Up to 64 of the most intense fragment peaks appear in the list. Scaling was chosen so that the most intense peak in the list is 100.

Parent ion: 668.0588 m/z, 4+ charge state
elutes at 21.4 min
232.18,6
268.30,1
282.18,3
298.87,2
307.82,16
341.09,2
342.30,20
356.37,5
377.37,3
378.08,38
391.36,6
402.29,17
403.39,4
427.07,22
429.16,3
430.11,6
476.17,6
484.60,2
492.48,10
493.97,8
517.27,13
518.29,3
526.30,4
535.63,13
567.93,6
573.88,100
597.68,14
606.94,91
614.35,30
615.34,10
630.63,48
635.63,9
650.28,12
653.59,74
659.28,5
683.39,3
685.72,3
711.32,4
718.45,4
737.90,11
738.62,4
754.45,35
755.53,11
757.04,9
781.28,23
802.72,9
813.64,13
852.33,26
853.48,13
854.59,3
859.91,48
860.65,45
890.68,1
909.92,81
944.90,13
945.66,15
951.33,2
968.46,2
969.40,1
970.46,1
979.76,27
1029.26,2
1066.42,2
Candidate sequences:
1) [+229.1629]-HFK[+229.1629]DEDEDEDVAS[+79.9663]PDGLGR, 99%
Modified residues: a TMT 6/10/11-plex tag on the N-terminus, a TMT 6/10/11-plex tag on K3 and phosphorylation on S13; Theoretical neutral mass: 2668.2060 Da; Precursor mass error: +0.0 ppm; Explained intensity: 77%; Backbone bonds with an ion: 10 of 18; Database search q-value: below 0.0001; From protein: Zinc finger and BTB domain-containing protein 7A (ZBTB7A, O95365); Location: 537-555; Taxon: Homo sapiens
Assignments: 232.18 y2 | 307.82 y6(2+) | 342.30 y7-98(2+) | 391.36 y7(2+) | 402.29 y4 | 403.39 y4 M+1 | 476.17 y9(2+) | 493.97 b4(2+) | 517.27 y5 | 518.29 y5 M+1 | 535.63 b9(3+) | 573.88 b10(3+) | 606.94 b11(3+) or y12-98(2+) | 614.35 y6 | 615.34 y6 M+1 | 630.63 b12(3+) | 653.59 b13-98(3+) | 683.39 y7-98 | 711.32 y13-18(2+) | 737.90 b8(2+) | 754.45 y8-98 | 755.53 y8-98 M+1 | 757.04 b15(3+) | 781.28 y7 | 802.72 b9(2+) | 813.64 b17(3+) | 852.33 y8 | 859.91 b10(2+) | 909.92 b11(2+) | 944.90 b12(2+) | 951.33 y9 | 968.46 y10-98 | 969.40 y10-98 M+1 | 979.76 b13-98(2+) | 1066.42 y10

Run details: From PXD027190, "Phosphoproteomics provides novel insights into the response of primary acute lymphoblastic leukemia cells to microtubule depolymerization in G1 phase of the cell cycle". The sample was obtained from Homo sapiens. Sample conditions: strain: ALL-5 primary acute lymphoblastic leukemia cells; material: cells (G1 phase, elutriated); health: acute lymphoblastic leukemia; medium: Iscove's Modified Dulbecco's Medium with supplements; extract: phosphopeptide enriched (TiO2 and Fe-NTA). The peptides come from proteins digested with trypsin. Run on Orbitrap Fusion Lumos. Fragment masses are of low resolution, good to about 0.5 m/z.